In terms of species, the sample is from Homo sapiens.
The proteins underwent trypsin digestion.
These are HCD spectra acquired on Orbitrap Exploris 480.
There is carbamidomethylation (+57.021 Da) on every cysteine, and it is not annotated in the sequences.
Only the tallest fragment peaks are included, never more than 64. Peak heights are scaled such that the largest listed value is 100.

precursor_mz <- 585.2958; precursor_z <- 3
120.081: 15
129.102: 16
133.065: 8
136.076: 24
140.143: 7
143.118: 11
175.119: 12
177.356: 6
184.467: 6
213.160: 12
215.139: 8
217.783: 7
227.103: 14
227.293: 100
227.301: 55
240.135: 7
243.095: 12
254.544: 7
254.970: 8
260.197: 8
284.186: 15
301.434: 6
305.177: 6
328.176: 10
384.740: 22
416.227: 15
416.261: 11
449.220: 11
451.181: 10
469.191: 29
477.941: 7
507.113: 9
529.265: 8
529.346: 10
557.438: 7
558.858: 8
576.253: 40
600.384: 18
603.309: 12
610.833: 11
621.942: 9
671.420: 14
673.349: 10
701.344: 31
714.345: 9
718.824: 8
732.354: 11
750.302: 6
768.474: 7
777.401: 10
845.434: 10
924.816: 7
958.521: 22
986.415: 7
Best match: EASM(+15.99)VITESPAALQLR + a sodium ion in place of a proton (+21.982 Da) (site open)
Match confidence: 90%
From protein: Stomatin (STOM, P27105)
Location: 236-251
Organism: Homo sapiens
Precursor neutral mass: 1752.866 Da
Assignments: 384.74: y7^2+ | 600.38: y5 | 671.42: y6 | 175.12: y1 | 610.83: y11^2+ | 416.26: y3 | 529.35: y4 | 777.40: y14^2+ | 986.42: b9 | 768.47: y7